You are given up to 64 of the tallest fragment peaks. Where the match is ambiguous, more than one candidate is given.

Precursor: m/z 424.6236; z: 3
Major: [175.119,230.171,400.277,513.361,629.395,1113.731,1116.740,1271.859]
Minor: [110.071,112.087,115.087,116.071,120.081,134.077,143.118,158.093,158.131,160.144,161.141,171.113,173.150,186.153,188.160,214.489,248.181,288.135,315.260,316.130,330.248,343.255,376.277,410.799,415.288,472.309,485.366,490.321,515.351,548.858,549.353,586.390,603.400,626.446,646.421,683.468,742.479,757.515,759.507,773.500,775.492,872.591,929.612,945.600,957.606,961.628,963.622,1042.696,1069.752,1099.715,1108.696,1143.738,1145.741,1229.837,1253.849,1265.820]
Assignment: (+229.16)-LGLLGGK(+229.16)R, near certain
Error: -0.1 ppm | Intensity explained: 55% | Species: Homo sapiens
Peaks accounted for: 112.09 immonium R-NH3, 158.09 y1-NH3, 175.12 y1, 230.17 whole tag, 315.26 a1, 343.26 b1, 400.28 b2, 472.31 int. GGK(+229.16), 485.37 a3, 513.36 b3, 515.35 y2-NH3, 626.45 b4, 629.40 y4-NH3, 646.42 y4, 683.47 b5, 742.48 y5-NH3, 759.51 y5, 872.59 y6, 929.61 y7, 1271.86 prec

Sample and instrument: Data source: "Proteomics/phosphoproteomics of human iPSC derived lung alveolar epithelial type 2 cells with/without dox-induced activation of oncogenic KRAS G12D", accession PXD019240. Origin (species): Homo sapiens. The sample: strain: iPSC line with NKX2-1 GFP and SFTPC tdTomato reporters; material: iPSC-derived alveolar epithelial type 2 cells; genotype: doxycycline-inducible KRAS G12D in AAVS1; extract: whole proteome; tmt mix: doxycycline vs vehicle. The sample was digested using trypsin. Acquisition instrument: Q Exactive HF-X. Multiply charged fragments may be listed at their singly charged m/z, since the data were charge-deconvoluted.